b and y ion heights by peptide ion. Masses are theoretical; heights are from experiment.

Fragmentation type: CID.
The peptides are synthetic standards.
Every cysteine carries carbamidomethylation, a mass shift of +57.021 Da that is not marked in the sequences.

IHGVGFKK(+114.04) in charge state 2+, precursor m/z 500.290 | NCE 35
[749.430, 10000] = y6
[443.748, 6201] = y7^2
[251.150, 5200] = b2
[593.341, 1899] = y4
[261.156, 1400] = y1
[407.240, 1100] = b4
[306.169, 1000] = b6^2
[308.172, 900] = b3
[692.409, 900] = y5
[611.330, 700] = b6
[739.425, 700] = b7
[389.251, 400] = y2
[464.262, 400] = b5
[536.319, 300] = y3
[370.216, 100] = b7^2
[886.489, 100] = y7

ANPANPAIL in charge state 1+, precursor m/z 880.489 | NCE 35
[749.394, 10000] = b8
[695.409, 3501] = y7
[413.276, 1400] = y4
[468.220, 1000] = b5
[636.310, 800] = b7
[527.319, 500] = y5
[283.140, 400] = b3

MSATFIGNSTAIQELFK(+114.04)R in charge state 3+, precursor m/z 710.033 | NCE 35
[869.468, 10000] = y14^2
[739.392, 6299] = y12^2
[795.934, 5200] = y13^2
[955.510, 3101] = y16^2
[919.992, 2600] = y15^2
[999.026, 1899] = y17^2
[564.325, 1801] = y3
[651.317, 1100] = b6
[806.452, 1100] = y5
[934.510, 1100] = y6
[677.409, 1000] = y4
[417.257, 800] = y2
[538.233, 700] = b5
[653.859, 700] = y10^2
[391.165, 600] = b4
[1047.595, 400] = y7
[219.080, 300] = b2
[559.819, 300] = y8^2
[610.343, 300] = y9^2
[290.117, 200] = b3
[467.759, 200] = y6^2
[524.301, 200] = y7^2
[1081.498, 200] = b11
[1118.632, 200] = y8
[977.491, 100] = b17^2
[1010.461, 100] = b10
[1194.582, 100] = b12